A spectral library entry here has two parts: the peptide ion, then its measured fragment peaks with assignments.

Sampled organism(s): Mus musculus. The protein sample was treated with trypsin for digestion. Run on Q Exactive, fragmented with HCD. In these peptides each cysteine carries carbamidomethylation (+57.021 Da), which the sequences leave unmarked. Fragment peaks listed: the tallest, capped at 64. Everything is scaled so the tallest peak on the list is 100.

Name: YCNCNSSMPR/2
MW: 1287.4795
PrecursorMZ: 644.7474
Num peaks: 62
91.511 4
92.168 13
93.814 3
101.071 6
102.055 20
110.072 11
112.087 5 imm. R-NH3
121.227 3
129.103 17
132.077 7
133.044 10 imm. C(cam)
133.850 3
136.076 100 imm. Y
147.113 6
175.119 30 y1
181.097 57
207.113 6
213.087 6
230.058 8
231.097 17
241.081 20
255.145 5 y2-NH3
258.054 4
258.109 7
259.092 20
272.173 51 y2
275.082 14 internal CN
288.609 3
296.107 14 a2
307.075 10
312.178 12
317.215 4
324.101 34 b2
328.125 4
342.130 4
355.886 4
370.124 6
387.190 7
388.141 5
403.212 8 y3
471.834 4
490.246 10 y4
498.243 18
507.227 5
554.703 9 y9-NH3++
563.210 7 y9++
577.275 6 y5
627.261 6
636.272 17
691.320 17 y6
716.342 10
773.371 28
851.350 23 y7
902.411 12
948.366 7 y8-NH3
965.393 56 y8
1016.412 7
1031.449 12
1108.386 5 y9-NH3
1125.418 7 y9
1136.389 6
1138.380 5
Chance of being right: 0.99

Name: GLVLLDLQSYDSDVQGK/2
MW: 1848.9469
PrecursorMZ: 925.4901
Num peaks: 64
129.103 21 y1-H2O
130.086 13 y1-NH3
136.076 51 imm. Y
147.113 18 y1
158.045 13
171.113 22 b2
175.119 13
199.181 44
204.135 15 y2
212.103 17
227.176 94
231.060 18
249.160 25
253.128 15
270.182 51 b3
273.074 15
277.155 42
307.144 21
315.167 12 y3-NH3
345.217 20
377.206 51
383.265 20 b4
388.098 29
390.240 100
473.188 22
475.328 19
490.287 23
495.205 12
501.183 39
503.322 33
554.213 15
571.392 12
572.220 51
639.264 15
643.257 26
686.415 66
687.409 15
748.347 19 y7
753.301 21
756.332 14
801.427 20
868.325 15
911.416 17 y8
917.459 18
940.503 12
967.401 26
992.392 13
998.445 29 y9
1017.503 20
1066.462 14
1067.486 15
1068.474 15
1104.548 61
1126.502 18 y10
1179.570 12
1215.561 16
1233.585 64
1240.578 13
1275.566 16
1346.670 47
1347.656 47
1354.622 23 y12
1355.604 24
1822.796 19
Chance of being right: 0.99

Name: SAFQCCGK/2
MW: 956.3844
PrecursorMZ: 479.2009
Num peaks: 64
70.066 12
72.081 4
84.045 3 imm. Q-NH3
84.081 18 imm. K-NH3
86.097 11
87.056 18
92.167 3
101.071 19 imm. Q
110.072 7
120.081 100 imm. F
129.066 11
129.103 22 y1-H2O
130.086 9 y1-NH3
131.082 48 a2
136.076 29
141.102 3
147.113 21 y1
159.077 22 b2
165.103 8
166.061 2
169.097 3
175.120 2
178.065 2
191.119 3
200.139 5
204.134 8 y2
207.113 2
240.135 3
243.109 13
248.161 3
251.152 2
259.109 2
261.125 3
265.118 7
269.107 3
276.134 7 internal FQ
277.051 2
283.145 8
294.181 4
304.162 2
306.147 2 b3
317.627 2
328.200 2
335.192 5
364.165 7 y3
381.213 3
391.654 5 y6-NH3++
400.166 11 y6++
415.714 6
448.227 2
451.232 3
456.718 5
466.234 8
471.233 4
524.197 21 y4
603.294 14
634.244 5
635.229 14 y5-NH3
648.296 10
652.256 11 y5
716.381 4
799.324 16 y6
811.362 3
830.429 5
Chance of being right: 0.99

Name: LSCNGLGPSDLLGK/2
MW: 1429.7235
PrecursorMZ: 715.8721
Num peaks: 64
101.071 22
102.055 18
110.072 29
120.081 90
129.103 52 y1-H2O
130.066 8
130.086 16 y1-NH3
133.043 28 imm. C(cam)
136.076 25
143.118 23 internal GL-CO
147.113 31 y1
159.078 10
171.113 19 internal GL
173.129 13 a2
175.119 15
177.102 13
183.113 14 b2-H2O
183.150 10
187.072 13
197.129 17
199.181 27 internal LL-CO
200.139 18
201.123 29 b2
204.135 58 y2
205.099 9
215.139 27
216.099 10
218.103 8
227.176 24 internal LL
228.135 14 internal GLG
229.119 10 internal DL
230.114 9
240.135 13
243.134 8
244.166 13
275.081 12 internal CN
317.218 16 y3
325.187 9 internal GLGP
332.104 15 internal CNG
343.143 11 b3-H2O
430.303 16 y4
515.194 15 b5-NH3
532.217 10 b5
607.308 12 y12-NH3++
615.810 10 y12++
628.288 8
703.402 9
706.867 10 precursor-H2O++
707.352 14 precursor-NH3++
729.415 27 y7
739.413 10
765.337 9
773.428 8
773.803 8
786.438 100 y8
794.381 9
864.407 8
899.518 25 y9
956.546 31 y10
987.481 11
996.509 12
1004.504 9
1070.577 28 y11
1077.522 12
Chance of being right: 0.99